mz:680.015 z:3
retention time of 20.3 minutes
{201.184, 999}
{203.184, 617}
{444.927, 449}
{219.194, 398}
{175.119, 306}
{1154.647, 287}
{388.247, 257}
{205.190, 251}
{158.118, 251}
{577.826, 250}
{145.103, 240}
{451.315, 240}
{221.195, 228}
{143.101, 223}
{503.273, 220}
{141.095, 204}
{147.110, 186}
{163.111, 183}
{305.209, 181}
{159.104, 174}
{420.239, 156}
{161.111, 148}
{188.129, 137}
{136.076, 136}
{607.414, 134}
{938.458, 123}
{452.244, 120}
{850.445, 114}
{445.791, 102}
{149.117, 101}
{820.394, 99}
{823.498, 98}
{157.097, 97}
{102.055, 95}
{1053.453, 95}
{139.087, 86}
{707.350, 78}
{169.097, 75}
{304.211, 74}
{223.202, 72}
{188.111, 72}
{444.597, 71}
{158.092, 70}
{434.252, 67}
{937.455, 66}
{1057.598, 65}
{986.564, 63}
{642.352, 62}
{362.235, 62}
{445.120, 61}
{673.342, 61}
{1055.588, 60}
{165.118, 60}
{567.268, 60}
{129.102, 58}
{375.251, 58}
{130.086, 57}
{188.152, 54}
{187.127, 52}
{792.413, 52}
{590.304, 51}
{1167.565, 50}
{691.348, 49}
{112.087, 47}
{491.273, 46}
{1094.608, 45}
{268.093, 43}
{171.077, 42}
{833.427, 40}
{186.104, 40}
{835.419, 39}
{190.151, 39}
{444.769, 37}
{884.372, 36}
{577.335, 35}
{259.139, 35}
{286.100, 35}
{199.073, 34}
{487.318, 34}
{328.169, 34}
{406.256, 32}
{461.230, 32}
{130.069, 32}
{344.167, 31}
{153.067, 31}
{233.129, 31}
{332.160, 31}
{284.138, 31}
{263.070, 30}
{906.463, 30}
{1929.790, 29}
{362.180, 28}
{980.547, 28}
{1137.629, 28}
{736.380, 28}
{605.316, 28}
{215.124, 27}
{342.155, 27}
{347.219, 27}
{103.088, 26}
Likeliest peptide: [iTRAQ8plex]-M[Oxidation]DSTEPAYSEK[iTRAQ8plex]R
Probability correct: 99%
Mods: an iTRAQ 8-plex tag on the N-terminus, oxidation on M1 and an iTRAQ 8-plex tag on K11
Formula: C72[13C]14H140N22[15N]2O30S
Backbone bonds with an ion: 9 of 11
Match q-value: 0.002
Measured neutral mass: 2037.023 Da
Stretches of unproven order: S3-T4, S9-E10
Annotation:
102.055	immonium E
112.087	immonium R-NH3
136.076	immonium Y
158.092	y1-NH3+
175.119	y1+
304.211	y2++
305.209	intact tag
452.244	b1+
503.273	b2-CH4SO+
567.268	b2+
577.826	y7++
590.304	b3-CH4SO+
607.414	y2+
642.352	y8++
691.348	b4-CH4SO+
736.380	y10++
820.394	b5-CH4SO+
823.498	y4+
884.372	b5+
986.564	y5+
1057.598	y6+
1137.629	y7-NH3+
1154.647	y7+

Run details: The sample originates from Rattus rattus. The sample: material: INS-1E insulinoma cells; strain: INS-1E. Cleaved with trypsin. Fragmentation by HCD; spectra measured on LTQ Orbitrap Velos.